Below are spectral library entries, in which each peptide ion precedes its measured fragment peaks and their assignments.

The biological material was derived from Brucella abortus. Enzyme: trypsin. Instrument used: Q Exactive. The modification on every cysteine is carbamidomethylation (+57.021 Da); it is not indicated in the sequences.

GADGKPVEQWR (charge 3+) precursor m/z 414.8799
x:120.081, i:2;
x:129.097, i:75;
x:130.106, i:4;
x:141.066, i:4;
x:146.060, i:1;
x:147.113, i:1;
x:157.134, i:2;
x:169.134, i:6, id:PV-CO internal;
x:175.119, i:9, id:y1;
x:185.128, i:2;
x:186.124, i:12, id:GK internal;
x:196.108, i:3;
x:197.129, i:3, id:PV internal;
x:204.135, i:5;
x:210.977, i:5;
x:244.109, i:5;
x:265.130, i:4;
x:266.115, i:1;
x:283.141, i:12;
x:301.147, i:4;
x:302.144, i:2;
x:303.203, i:1;
x:326.968, i:5;
x:343.162, i:2;
x:344.977, i:57;
x:361.198, i:4, id:y2;
x:399.012, i:2;
x:407.716, i:10, id:y6++;
x:454.225, i:2;
x:489.255, i:10, id:y3;
x:546.288, i:5;
x:557.785, i:4, id:y9++;
x:564.265, i:1;
x:602.276, i:2;
x:618.302, i:12, id:y4;
x:645.358, i:5;
x:716.388, i:4;
x:717.368, i:10, id:y5;
x:797.399, i:8, id:y6-NH3;
x:814.422, i:100, id:y6
P(correct): 99%

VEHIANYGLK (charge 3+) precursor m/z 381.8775
x:129.103, i:44, id:y1-H2O;
x:130.087, i:54, id:y1-NH3;
x:136.076, i:93, id:immonium Y;
x:143.119, i:6;
x:147.113, i:65, id:y1;
x:175.120, i:12;
x:211.429, i:18;
x:221.105, i:44;
x:223.156, i:16, id:HI-CO internal;
x:239.115, i:7, id:EH-CO internal;
x:249.099, i:80, id:EH-H2O internal;
x:251.150, i:12, id:HI internal;
x:260.197, i:24, id:y2;
x:261.656, i:12;
x:267.110, i:61, id:EH internal;
x:278.114, i:6, id:NY internal;
x:317.219, i:59, id:y3;
x:335.136, i:11, id:NYG internal;
x:348.166, i:12, id:b3-H2O;
x:362.183, i:17, id:EHI-H2O internal;
x:366.178, i:100, id:b3;
x:380.193, i:24, id:EHI internal;
x:389.147, i:12;
x:449.745, i:6, id:y8-NH3++;
x:458.256, i:16, id:y8++;
x:474.287, i:12;
x:479.258, i:18, id:b4;
x:480.285, i:38, id:y4;
x:490.268, i:6;
x:505.263, i:6;
x:513.772, i:13, id:y9-H2O++;
x:550.299, i:19, id:b5;
x:577.301, i:13, id:y5-NH3;
x:594.328, i:25, id:y5;
x:648.335, i:24, id:y6-NH3;
x:664.337, i:16, id:b6;
x:665.364, i:48, id:y6;
x:676.334, i:7;
x:761.424, i:25, id:y7-NH3;
x:778.448, i:37, id:y7
P(correct): 99%